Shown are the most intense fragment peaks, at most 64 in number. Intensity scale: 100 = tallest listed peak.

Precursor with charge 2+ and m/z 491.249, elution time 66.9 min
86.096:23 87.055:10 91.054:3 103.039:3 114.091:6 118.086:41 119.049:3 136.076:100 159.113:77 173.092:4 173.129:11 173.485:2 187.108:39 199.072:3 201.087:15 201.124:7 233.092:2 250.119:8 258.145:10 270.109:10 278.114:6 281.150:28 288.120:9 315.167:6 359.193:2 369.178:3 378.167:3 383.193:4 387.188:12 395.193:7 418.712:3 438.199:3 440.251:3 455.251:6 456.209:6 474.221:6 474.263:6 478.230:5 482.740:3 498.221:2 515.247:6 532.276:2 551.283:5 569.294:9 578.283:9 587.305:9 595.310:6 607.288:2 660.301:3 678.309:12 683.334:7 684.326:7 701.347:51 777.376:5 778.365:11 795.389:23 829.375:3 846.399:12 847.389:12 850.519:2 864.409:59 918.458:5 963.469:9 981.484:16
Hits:
* SVAESLNYV (99%)
Calculated monoisotopic mass: 980.4815 Da; Bonds covered: 7 of 8; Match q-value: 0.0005; Source protein: Delta(3,5)-Delta(2,4)-dienoyl-CoA isomerase, mitochondrial (ECH1, Q13011); Taxon: Homo sapiens; Neutral mass: 980.483 Da; Residues whose order the peaks leave open: S1-V2
Peak assignments:
y1 +V 118.086
y2 +Y 281.150
y3 +N 395.193
y5 +SL 595.310
y7 +AE 795.389
b2 +SV 187.108
b3 +A 258.145
b4 +E 387.188
b5 +S 474.221
b6 +L 587.305
b7 +N 701.347
b8 +Y 864.409
y3-NH3 378.167
y5-NH3 578.283
y7-H2O 777.376
y7-NH3 778.365
b4-H2O 369.178
b5-H2O 456.209
b6-H2O 569.294
b7-H2O 683.334
b7-NH3 684.326
b8-H2O 846.399
b8-NH3 847.389
a2 159.113
a4 359.193
p-NH3++ 482.740
p 981.484
internal-AE-CO 173.092
internal-SL-CO 173.129
internal-AE 201.087
internal-SL 201.124
internal-NY-CO 250.119
internal-AES-H2O 270.109
internal-NY 278.114
internal-AES 288.120
internal-SLN 315.167
internal-SLNY 478.230
L/I immonium 86.096
N immonium 87.055
Y immonium 136.076

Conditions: This sample is of Homo sapiens origin. The sample: run type: fraction series; strain: SK-N-MC expressing HLA-A*02:01; material: cells; health: Ewing sarcoma; treatment: untreated; extract: HLA class I peptides (bb7.2 immunoprecipitation); fraction: 8. No protease digestion was performed before the peptides were measured. The instrument in this experiment was Orbitrap Fusion.